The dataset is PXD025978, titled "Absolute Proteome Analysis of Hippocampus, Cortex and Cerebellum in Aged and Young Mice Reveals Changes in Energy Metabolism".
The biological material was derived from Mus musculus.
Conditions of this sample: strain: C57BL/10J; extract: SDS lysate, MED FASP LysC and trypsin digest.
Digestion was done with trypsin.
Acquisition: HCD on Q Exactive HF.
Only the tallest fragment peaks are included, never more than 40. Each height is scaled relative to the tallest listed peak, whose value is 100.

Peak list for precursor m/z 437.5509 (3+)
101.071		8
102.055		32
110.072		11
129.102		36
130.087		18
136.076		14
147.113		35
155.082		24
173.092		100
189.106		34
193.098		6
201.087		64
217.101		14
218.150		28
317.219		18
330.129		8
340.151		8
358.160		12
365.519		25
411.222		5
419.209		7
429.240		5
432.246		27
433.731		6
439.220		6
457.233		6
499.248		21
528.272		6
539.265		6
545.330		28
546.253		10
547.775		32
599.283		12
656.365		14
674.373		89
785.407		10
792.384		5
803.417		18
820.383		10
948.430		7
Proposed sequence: LCPMNRYSAQK
Reliability: near certain, 98%
Molecular formula: C55H91N17O16S2; Calculated monoisotopic mass: 1309.6271 Da; Error: +2.9 ppm; Explained intensity: 32%; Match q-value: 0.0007; From protein: Inositol 1,4,5-trisphosphate-gated calcium channel ITPR1 (Itpr1, P11881); Position in protein: 60-70; Organism: Mus musculus; Stretches of unproven order: N5-Q10
Peaks accounted for:
101.071 → imm(Q)
129.102 → y1-18
130.087 → y1-17
136.076 → imm(Y)
147.113 → y1
189.106 → a2
217.101 → b2
365.519 → y9^3
433.731 → y7^2
499.248 → y8^2
539.265 → y9-17^2
547.775 → y9^2
599.283 → y10^2
Likely co-fragmented peptide: AEEIDVAK (2+), giving b2 201.087, y2 218.150, y3 317.219, b3 330.129, y4 432.246, y5 545.330, y6 674.373, y7 803.417